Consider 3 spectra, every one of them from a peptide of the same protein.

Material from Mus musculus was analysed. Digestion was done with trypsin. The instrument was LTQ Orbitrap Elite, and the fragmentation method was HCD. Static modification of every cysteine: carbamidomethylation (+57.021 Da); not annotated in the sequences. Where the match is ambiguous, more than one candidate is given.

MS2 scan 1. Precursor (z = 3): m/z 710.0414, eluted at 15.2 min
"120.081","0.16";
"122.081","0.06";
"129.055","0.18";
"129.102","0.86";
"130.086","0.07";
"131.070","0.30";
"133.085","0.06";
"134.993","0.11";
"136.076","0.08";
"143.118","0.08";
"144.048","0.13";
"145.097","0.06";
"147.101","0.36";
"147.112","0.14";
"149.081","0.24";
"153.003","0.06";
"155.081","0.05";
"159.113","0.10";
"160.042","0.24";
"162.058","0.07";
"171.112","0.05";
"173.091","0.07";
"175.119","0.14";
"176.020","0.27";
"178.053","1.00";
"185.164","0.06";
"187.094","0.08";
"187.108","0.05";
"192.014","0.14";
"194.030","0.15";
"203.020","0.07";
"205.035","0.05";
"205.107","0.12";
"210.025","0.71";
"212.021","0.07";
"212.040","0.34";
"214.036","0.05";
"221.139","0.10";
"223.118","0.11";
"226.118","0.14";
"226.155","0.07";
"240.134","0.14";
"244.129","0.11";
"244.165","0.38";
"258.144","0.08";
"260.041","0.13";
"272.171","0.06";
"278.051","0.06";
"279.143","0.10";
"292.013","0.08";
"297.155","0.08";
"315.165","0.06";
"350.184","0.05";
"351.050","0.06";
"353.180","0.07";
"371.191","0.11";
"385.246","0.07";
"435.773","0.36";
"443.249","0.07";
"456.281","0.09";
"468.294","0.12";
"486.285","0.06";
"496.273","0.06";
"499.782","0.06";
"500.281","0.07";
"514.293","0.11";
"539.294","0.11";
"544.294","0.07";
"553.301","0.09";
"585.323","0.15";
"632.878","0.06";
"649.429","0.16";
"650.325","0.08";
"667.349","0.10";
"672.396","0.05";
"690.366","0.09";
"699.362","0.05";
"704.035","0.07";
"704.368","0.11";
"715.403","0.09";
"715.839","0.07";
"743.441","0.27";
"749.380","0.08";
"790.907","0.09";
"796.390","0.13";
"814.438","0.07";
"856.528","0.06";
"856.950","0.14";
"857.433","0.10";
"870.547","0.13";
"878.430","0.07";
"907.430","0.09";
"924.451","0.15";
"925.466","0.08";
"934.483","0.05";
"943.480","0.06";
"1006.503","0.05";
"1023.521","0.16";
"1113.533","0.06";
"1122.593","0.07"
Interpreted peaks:
- y1-H2O, 129.102
- y2, 244.165
- y9, 1023.521
- Imm-F, 120.081
- y8, 924.451
- y15²⁺, 856.950
- y1, 147.112
- y7, 796.390
- y5, 539.294
- precursor-NH3³⁺, 704.368
- y6, 667.349
- y12²⁺, 690.366
- y8-NH3, 907.430
- b10²⁺, 553.301
- b7, 749.380
- b10-H2O²⁺, 544.294
- precursor-H2O³⁺, 704.035
- y1-NH3, 130.086
- y2-H2O, 226.155
- b2, 173.091
- y10, 1122.593
- b8, 878.430
- a2, 145.097
- b2-H2O, 155.081
Candidates:
1. ATDKSFVEKVVQEQGTHPK	0.99

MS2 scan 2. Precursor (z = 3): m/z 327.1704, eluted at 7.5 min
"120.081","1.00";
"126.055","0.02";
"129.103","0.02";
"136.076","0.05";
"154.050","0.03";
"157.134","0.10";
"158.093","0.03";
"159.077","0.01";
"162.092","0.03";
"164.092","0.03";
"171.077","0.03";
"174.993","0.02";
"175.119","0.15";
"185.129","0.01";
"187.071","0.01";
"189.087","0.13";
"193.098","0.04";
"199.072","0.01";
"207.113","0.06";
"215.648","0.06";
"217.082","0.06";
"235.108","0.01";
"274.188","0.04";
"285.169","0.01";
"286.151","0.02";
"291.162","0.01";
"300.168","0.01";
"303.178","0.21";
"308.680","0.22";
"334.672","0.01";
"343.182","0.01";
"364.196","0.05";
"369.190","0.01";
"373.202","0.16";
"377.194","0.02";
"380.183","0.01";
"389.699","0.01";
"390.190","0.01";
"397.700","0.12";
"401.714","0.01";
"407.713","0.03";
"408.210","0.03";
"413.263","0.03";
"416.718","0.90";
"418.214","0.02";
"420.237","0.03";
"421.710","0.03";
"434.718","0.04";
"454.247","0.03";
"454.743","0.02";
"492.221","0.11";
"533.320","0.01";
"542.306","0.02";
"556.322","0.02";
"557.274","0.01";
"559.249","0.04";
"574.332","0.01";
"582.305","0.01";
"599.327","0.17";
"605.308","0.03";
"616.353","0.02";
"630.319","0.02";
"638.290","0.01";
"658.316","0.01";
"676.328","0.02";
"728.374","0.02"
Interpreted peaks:
- Imm-F, 120.081
- y7²⁺, 416.718
- y5²⁺, 308.680
- y5-NH3, 599.327
- y6²⁺, 373.202
- y1, 175.119
- internal SE-CO, 189.087
- internal SE, 217.082
- y3²⁺, 215.648
- a2, 207.113
- y6-H2O²⁺, 364.196
- y2, 274.188
- y7-H2O²⁺, 407.713
- y1-NH3, 158.093
- y3-NH3, 413.263
- internal ER, 286.151
- y5, 616.353
- y4-NH3, 542.306
- y6-NH3, 728.374
- internal EG-CO, 159.077
- y5-NH3²⁺, 300.168
- internal EG, 187.071
- b2, 235.108
- internal SE-H2O, 199.072
Candidates:
1. FSEGERVR	0.99

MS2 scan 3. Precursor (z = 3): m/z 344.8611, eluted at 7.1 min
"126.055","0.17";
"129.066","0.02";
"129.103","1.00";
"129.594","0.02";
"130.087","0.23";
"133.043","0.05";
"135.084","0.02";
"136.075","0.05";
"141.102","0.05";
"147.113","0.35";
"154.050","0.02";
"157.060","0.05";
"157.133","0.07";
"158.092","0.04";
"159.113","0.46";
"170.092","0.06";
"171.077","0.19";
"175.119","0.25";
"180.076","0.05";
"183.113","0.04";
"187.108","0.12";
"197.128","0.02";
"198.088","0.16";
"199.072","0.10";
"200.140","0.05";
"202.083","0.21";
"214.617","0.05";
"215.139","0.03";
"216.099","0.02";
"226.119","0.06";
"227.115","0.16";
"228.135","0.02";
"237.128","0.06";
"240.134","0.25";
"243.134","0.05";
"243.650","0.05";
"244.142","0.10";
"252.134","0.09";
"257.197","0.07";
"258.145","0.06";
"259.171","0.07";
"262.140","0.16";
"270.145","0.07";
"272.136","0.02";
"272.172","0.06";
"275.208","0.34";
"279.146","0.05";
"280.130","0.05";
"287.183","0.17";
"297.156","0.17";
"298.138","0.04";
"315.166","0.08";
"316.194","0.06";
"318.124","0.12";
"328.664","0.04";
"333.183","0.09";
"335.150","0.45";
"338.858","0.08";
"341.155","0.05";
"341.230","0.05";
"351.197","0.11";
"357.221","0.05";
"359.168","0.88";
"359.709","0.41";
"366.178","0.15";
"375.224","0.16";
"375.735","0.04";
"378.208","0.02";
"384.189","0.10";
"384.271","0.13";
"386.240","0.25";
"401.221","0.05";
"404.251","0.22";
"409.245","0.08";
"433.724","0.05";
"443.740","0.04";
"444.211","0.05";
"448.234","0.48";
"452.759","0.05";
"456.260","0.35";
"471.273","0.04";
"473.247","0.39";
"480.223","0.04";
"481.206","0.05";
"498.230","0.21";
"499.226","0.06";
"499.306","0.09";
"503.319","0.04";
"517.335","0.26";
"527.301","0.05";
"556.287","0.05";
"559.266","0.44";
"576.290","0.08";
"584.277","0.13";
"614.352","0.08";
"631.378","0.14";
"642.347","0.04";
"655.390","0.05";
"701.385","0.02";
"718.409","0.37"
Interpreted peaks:
- y1-H2O, 129.103
- y6²⁺, 359.709
- y6, 718.409
- y1, 147.113
- y2, 275.208
- y4, 517.335
- y3-H2O, 386.240
- y1-NH3, 130.087
- y3, 404.251
- b5-H2O, 498.230
- b3-H2O, 297.156
- b2-H2O, 198.088
- y5, 631.378
- y6-NH3²⁺, 351.197
- b4-H2O, 384.189
- b2-NH3, 199.072
- y5-NH3, 614.352
- b3, 315.166
- precursor-H2O³⁺, 338.858
- y7²⁺, 409.245
- y4²⁺, 259.171
- y2-H2O, 257.197
- y5²⁺, 316.194
- y8²⁺, 452.759
- internal SNLE, 444.211
- b8²⁺, 443.740
- b3-NH3, 298.138
- y6-NH3, 701.385
- b2, 216.099
- y2-NH3²⁺, 129.594
Candidates:
1. QSVSNLEKK	0.99

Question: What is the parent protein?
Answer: Myosin-9 (Myh9, Q8VDD5).